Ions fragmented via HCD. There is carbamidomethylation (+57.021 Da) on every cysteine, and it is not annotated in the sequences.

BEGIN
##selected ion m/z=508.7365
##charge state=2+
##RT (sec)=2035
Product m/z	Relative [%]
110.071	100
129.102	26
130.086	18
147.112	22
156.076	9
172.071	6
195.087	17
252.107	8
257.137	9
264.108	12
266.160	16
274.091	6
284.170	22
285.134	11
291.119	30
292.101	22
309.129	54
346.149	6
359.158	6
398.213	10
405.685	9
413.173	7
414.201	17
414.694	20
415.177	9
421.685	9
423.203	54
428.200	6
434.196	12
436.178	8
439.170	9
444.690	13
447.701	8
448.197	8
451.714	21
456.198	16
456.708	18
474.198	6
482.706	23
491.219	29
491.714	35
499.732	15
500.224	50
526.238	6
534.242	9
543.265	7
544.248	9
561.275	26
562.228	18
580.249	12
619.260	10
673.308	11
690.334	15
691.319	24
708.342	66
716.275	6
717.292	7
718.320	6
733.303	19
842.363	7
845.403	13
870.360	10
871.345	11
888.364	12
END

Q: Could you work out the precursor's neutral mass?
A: Take the m/z, subtract 1.00728, multiply what remains by 2, and you get 1015.458 Da.

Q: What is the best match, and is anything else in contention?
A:
* NGHFYNHK - 99%

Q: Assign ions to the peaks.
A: 147.112 [y1] | 284.170 [y2] | 398.213 [y3] | 561.275 [y4] | 708.342 [y5] | 845.403 [y6] | 423.203 [y6^2+] | 451.714 [y7^2+] | 172.071 [b2] | 309.129 [b3] | 456.198 [b4] | 619.260 [b5] | 733.303 [b6] | 870.360 [b7] | 129.102 [y1-18] | 130.086 [y1-17] | 266.160 [y2-18] | 543.265 [y4-18] | 544.248 [y4-17] | 691.319 [y5-17] | 414.694 [y6-17^2+] | 291.119 [b3-18] | 292.101 [b3-17] | 439.170 [b4-17] | 716.275 [b6-17] | 428.200 [a4] | 842.363 [a7] | 499.732 [p-18^2+] | 500.224 [p-17^2+] | 195.087 [internal GH] | 252.107 [internal NH] | 257.137 [internal HF-28] | 285.134 [internal HF] | 448.197 [internal HFY] | 110.071 [Imm-H]

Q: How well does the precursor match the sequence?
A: The calculated m/z equals 508.7385; accordingly, the error equals -3.9 ppm.

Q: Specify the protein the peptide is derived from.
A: Ras association domain-containing protein 2 (RASSF2, P50749), residues 172 to 179; number of other genes with the same peptide: 1.

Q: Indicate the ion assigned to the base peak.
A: The m/z 110.071 peak is Imm-H, meaning the immonium ion of histidine.